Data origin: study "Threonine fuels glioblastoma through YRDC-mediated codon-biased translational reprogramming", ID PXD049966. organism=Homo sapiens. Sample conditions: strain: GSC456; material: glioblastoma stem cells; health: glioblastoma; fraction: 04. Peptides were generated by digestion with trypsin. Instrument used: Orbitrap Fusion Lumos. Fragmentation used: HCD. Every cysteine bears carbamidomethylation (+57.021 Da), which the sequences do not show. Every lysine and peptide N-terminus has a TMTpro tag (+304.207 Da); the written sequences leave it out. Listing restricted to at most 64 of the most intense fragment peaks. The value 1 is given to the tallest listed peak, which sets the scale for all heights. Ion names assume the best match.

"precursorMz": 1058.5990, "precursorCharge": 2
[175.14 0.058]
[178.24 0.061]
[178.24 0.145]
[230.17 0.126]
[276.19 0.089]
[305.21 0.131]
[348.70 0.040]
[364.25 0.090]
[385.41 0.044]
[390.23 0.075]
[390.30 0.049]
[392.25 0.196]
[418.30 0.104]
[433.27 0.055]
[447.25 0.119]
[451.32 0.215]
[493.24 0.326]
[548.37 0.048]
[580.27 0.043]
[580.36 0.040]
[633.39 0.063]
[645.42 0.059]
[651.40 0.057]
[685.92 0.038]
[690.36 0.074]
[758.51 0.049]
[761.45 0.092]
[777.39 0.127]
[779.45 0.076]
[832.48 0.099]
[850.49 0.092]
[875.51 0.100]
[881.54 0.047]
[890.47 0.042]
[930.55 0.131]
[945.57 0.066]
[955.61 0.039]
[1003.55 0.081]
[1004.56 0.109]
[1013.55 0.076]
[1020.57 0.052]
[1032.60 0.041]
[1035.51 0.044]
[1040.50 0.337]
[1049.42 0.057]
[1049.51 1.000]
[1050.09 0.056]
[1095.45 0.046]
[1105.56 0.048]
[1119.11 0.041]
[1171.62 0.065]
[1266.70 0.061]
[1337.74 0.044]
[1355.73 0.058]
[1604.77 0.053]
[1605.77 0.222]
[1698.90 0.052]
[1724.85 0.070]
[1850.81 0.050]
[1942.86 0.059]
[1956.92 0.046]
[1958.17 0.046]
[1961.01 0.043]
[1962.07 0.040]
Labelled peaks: {"y1": 451.32, "y2": 580.36, "y3": 651.40, "y4": 779.45, "y5": 850.49, "y6": 1013.55, "y8": 1171.62, "y10": 1355.73, "y13": 1698.90, "b1": 418.30, "b3": 633.39, "b4": 761.45, "b5": 832.48, "b6": 945.57, "b7": 1032.60, "b9": 1266.70, "b10": 1337.74, "a1": 390.30, "parent-NH3²⁺": 1050.09, "cleaved tag": 305.21}
Proposed peptides:
* ISQQALSAYAQAEK	very high, 99%
Modified residues: only the fixed ones | Precursor mass error: +0.6 ppm | Share of listed intensity explained: 25% | Backbone bonds with an ion: 12 of 13 | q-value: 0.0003 | Protein's organism: Homo sapiens | Observed mass: 2115.183 Da